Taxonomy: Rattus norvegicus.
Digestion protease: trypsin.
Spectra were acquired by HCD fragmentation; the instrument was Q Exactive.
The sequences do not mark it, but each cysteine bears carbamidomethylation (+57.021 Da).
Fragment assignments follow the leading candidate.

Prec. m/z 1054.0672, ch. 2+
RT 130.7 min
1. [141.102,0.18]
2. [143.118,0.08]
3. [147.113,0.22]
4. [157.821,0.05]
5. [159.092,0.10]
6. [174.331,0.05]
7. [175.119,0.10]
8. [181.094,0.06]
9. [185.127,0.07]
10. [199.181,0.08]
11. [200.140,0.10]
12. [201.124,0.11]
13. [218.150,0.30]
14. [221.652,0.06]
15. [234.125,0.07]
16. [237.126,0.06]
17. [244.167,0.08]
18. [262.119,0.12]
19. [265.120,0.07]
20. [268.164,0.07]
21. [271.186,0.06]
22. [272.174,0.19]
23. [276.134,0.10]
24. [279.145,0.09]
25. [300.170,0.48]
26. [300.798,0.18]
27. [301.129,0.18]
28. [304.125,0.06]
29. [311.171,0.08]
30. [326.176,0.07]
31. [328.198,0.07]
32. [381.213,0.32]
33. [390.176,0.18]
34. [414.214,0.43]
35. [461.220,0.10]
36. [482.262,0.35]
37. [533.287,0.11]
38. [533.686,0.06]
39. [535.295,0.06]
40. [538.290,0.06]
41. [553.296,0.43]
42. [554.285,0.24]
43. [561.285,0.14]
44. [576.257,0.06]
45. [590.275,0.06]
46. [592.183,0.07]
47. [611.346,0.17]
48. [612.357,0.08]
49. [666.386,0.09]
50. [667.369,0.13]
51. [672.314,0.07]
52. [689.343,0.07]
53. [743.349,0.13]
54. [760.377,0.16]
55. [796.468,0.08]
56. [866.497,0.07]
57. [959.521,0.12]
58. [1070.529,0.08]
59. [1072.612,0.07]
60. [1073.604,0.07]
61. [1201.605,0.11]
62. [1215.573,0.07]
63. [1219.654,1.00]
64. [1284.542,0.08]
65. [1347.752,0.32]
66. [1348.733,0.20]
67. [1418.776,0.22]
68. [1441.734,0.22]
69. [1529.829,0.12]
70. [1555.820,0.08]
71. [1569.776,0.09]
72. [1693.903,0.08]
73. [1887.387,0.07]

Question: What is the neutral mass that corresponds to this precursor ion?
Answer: The calculation (m/z − 1.00728) × 2 returns 2106.120 Da.

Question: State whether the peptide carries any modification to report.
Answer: The answer is no.

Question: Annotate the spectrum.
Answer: 147.11 -> y1, 159.09 -> imm(W), 185.13 -> internal IA, 200.14 -> y2-H2O, 201.12 -> y2-NH3, 218.15 -> y2, 234.13 -> internal NF-CO, 262.12 -> internal NF, 265.12 -> internal TY, 272.17 -> a2, 276.13 -> internal FQ, 300.17 -> b2, 301.13 -> internal WN, 328.20 -> internal QAK, 381.21 -> y3, 390.18 -> internal NFQ, 414.21 -> b3, 482.26 -> y4, 533.29 -> a4, 535.30 -> y5-H2O, 553.30 -> y5, 554.29 -> internal PDDLL, 561.29 -> b4, 576.26 -> internal WNFQ, 666.39 -> y6, 667.37 -> internal PDDLLI, 672.31 -> b5-NH3, 689.34 -> b5, 743.35 -> b6-NH3, 760.38 -> b6, 1215.57 -> b10, 1219.65 -> y11, 1347.75 -> y12, 1418.78 -> y13, 1441.73 -> b12, 1529.83 -> y14-NH3, 1693.90 -> y15

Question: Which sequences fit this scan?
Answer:
- IWNFQAKPDDLLIATYAK: 99%

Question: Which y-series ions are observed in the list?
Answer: y1, y2, y3, y4, y5, y6, y11, y12, y13 and y15.